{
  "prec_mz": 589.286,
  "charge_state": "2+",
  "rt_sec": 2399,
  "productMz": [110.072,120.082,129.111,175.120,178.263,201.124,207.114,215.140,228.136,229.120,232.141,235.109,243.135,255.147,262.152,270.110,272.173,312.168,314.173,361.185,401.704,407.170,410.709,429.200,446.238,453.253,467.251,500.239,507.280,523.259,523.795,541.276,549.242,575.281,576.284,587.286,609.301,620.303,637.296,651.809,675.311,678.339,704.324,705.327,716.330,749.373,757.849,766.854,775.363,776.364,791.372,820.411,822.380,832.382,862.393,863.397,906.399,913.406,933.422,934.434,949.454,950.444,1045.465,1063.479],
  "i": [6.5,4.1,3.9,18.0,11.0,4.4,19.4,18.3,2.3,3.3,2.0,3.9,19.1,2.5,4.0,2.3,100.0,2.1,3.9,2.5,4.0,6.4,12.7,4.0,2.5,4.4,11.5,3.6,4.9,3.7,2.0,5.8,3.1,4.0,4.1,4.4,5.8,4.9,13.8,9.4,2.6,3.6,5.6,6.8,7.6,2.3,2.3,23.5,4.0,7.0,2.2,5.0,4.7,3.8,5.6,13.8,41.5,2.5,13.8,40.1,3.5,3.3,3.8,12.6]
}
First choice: DLEAAHPGDPR - 99%
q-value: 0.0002; Source protein: Transcriptional regulator protein, TetR family (RHE_PE00303, Q2K0U5); Residues: 91-101; Organism: Rhizobium etli; Observed mass: 1176.557 Da; Residues whose order the peaks leave open: D1-L2, P7-G8
Ion assignments: y2 272.17, b9 906.40, y1 175.12, b6 637.30, y8++ 410.71, Imm-H 110.07, internal HPGD 407.17, y5 541.28, a6 609.30, y8 820.41, a2 201.12, b4 429.20, y8-H2O++ 401.70, b5 500.24, y6 678.34, y9 949.45, b2 229.12, y2-NH3 255.15, internal PGD 270.11, y7 749.37, b8 791.37
Another precursor seems to contribute: IEASAEEAAER (2+), giving b2 243.14, b3 314.17, y4 446.24, y5 575.28, y6 704.32, y7 775.36, y8 862.39

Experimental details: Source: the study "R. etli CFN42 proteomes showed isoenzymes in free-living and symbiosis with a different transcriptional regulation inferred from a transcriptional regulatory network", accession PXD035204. The specimen is from Rhizobium etli CFN 42. Protease for the digest: trypsin. Measured on LTQ (HCD).